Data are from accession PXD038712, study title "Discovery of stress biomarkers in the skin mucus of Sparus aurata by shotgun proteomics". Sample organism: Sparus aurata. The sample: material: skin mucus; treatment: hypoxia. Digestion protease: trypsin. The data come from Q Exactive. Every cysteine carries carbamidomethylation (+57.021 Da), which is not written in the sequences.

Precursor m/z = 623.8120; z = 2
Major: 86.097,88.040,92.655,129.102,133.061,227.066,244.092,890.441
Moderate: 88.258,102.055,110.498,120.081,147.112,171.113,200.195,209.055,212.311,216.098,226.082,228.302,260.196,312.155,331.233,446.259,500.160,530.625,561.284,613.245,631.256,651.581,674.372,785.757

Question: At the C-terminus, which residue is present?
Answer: Lysine (K)

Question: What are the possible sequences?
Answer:
- DQISEIDDAIK (very high, 99%)

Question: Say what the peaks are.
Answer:
  86.097 imm(L/I)
  88.040 a1
  102.055 imm(E)
  129.102 y1-H2O
  147.112 y1
  216.098 a2
  226.082 b2-H2O
  227.066 b2-NH3
  244.092 b2
  260.196 y2
  331.233 y3
  446.259 y4
  561.284 y5
  674.372 y6
  890.441 y8

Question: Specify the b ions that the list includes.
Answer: b2.